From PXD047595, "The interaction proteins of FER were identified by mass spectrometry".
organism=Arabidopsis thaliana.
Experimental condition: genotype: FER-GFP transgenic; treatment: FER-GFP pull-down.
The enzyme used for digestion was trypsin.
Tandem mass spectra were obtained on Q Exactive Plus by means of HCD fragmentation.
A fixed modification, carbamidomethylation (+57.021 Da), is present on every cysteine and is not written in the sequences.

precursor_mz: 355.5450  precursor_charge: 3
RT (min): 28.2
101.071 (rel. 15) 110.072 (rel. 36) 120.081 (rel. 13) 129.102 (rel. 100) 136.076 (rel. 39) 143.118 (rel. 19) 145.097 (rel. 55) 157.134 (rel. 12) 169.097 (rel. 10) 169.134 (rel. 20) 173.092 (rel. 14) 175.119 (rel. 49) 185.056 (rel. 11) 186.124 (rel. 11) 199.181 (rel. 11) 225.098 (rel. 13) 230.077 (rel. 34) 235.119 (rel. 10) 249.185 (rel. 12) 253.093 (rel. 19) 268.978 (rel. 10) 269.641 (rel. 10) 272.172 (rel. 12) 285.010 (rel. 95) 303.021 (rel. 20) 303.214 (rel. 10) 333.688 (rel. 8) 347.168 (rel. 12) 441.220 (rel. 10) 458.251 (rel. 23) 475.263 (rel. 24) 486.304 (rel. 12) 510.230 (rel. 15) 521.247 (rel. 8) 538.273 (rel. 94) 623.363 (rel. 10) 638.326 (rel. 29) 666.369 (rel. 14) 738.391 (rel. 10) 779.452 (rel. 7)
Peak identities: {"175.119": "y1 +R", "441.220": "y3 +HE", "538.273": "y4 +P", "269.641": "y4++", "666.369": "y5 +K", "333.688": "y5++", "779.452": "y6 +L", "173.092": "b2 +TA", "521.247": "y4-NH3", "145.097": "a2", "110.072": "imm(H)"}
Peptide: TALLKPHER
Match probability: 99%
Molecular formula: C47H81N15O13; Calculated mass: 1063.6138 Da; Intensity explained: 33%; Bonds covered: 6 of 8; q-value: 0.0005; Observed mass: 1063.613 Da; Termini: one end was not made by the enzyme; Stretches of unproven order: T1-A2, H7-E8